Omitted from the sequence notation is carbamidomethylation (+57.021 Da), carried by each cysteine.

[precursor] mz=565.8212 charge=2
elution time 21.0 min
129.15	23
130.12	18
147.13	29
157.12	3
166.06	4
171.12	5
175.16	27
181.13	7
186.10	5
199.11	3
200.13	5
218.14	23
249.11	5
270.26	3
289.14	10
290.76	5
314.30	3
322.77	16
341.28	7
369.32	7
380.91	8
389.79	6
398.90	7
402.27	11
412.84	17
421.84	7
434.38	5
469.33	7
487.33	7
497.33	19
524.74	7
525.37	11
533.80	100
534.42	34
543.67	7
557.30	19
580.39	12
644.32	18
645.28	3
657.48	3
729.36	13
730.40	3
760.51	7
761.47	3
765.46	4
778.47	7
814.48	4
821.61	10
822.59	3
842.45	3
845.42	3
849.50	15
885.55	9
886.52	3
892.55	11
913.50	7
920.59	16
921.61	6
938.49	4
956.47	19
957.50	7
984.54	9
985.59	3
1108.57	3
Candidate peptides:
- RLVQM[Oxidation]PTAAK [99%]
Modifications: oxidation on M5; Molecular formula: C48H87N15O14S; Theoretical neutral mass: 1129.6278 Da; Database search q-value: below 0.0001; Source protein: Putative aminotransferase MSMEG_6286/MSMEI_6121 (MSMEG_6286, A0R5R7); Protein positions: 204-213; Precursor neutral mass: 1129.628 Da
Peak assignments:
129.15	23 a1 or y1-H2O
130.12	18 unknown
147.13	29 y1
157.12	3 unknown
166.06	4 unknown
171.12	5 unknown
175.16	27 unknown
181.13	7 unknown
186.10	5 unknown
199.11	3 unknown
200.13	5 y2-H2O
218.14	23 y2
249.11	5 unknown
270.26	3 b2
289.14	10 y3
290.76	5 unknown
314.30	3 unknown
322.77	16 b5²⁺
341.28	7 a3
369.32	7 b3
380.91	8 unknown
389.79	6 unknown
398.90	7 unknown
402.27	11 unknown
412.84	17 unknown
421.84	7 unknown
434.38	5 unknown
469.33	7 unknown
487.33	7 y5
497.33	19 b4
524.74	7 unknown
525.37	11 unknown
533.80	100 unknown
534.42	34 unknown
543.67	7 unknown
557.30	19 unknown
580.39	12 unknown
644.32	18 b5
645.28	3 b5 M+1
657.48	3 unknown
729.36	13 unknown
730.40	3 unknown
760.51	7 unknown
761.47	3 unknown
765.46	4 unknown
778.47	7 unknown
814.48	4 a7
821.61	10 unknown
822.59	3 unknown
842.45	3 b7
845.42	3 unknown
849.50	15 unknown
885.55	9 unknown
886.52	3 unknown
892.55	11 unknown
913.50	7 b8
920.59	16 unknown
921.61	6 unknown
938.49	4 unknown
956.47	19 y9-H2O or a9
957.50	7 unknown
984.54	9 b9
985.59	3 b9 M+1
1108.57	3 unknown

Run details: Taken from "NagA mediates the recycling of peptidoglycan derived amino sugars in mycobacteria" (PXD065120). organism=Mycolicibacterium smegmatis. Whole-cell proteomics of Mycobacterium smegmatis wild type and a nagA deletion mutant grown in 7H9 medium to mid-exponential phase. The study asks how loss of the GlcNAc-6-P deacetylase NagA changes cell wall related protein abundance. Conditions of this sample: material: whole cells; medium: Middlebrook 7H9; time: mid-exponential phase (OD600 0.8); genotype: wild type. Protease for the digest: trypsin. Note that the instrument was Orbitrap Fusion. Fragment tolerance: 0.5 m/z.